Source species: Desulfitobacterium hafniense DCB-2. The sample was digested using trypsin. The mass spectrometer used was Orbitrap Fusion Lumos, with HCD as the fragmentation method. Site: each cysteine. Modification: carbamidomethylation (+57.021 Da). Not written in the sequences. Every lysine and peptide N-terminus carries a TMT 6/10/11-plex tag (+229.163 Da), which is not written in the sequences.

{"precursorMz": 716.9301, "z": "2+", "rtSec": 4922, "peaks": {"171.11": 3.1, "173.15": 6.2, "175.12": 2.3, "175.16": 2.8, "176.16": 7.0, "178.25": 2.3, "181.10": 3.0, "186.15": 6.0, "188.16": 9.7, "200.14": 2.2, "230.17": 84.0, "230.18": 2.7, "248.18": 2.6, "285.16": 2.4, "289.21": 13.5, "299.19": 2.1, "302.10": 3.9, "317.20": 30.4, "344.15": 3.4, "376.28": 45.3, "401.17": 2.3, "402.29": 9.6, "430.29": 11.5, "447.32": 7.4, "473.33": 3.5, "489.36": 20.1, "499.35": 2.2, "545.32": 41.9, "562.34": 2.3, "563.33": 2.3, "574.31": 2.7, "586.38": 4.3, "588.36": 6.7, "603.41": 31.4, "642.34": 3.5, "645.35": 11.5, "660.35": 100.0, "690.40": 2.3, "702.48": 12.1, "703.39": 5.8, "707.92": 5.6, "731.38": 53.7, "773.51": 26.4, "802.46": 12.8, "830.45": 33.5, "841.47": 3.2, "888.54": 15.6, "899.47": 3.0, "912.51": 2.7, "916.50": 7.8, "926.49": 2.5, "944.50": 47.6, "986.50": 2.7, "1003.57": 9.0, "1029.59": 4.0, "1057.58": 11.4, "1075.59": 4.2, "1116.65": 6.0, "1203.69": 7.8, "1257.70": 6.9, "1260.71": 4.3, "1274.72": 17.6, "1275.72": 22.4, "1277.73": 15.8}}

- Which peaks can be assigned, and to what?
  171.11: AV internal | 230.17: cleaved tag | 285.16: AVN internal | 289.21: a1 | 302.10: DDA internal | 317.20: b1 | 344.15: LDD internal | 376.28: y1 | 401.17: DDAV internal | 402.29: a2 | 430.29: b2 | 489.36: y2 | 545.32: b3 | 586.38: y3-NH3 | 603.41: y3 | 642.34: b4-H2O | 660.35: b4 | 702.48: y4 | 703.39: a5 | 707.92: precursor-H2O++ | 731.38: b5 | 773.51: y5 | 802.46: a6 | 830.45: b6 | 888.54: y6 | 916.50: a7 | 926.49: b7-H2O | 944.50: b7 | 1003.57: y7 | 1029.59: a8 | 1057.58: b8 | 1116.65: y8

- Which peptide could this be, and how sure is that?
  1. SLDDAVNIK (confident, 99%)

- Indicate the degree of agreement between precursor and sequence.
  m/z (calc) = 716.9242; error = +8.2 ppm.

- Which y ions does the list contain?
  y1, y2, y3, y4, y5, y6, y7 and y8.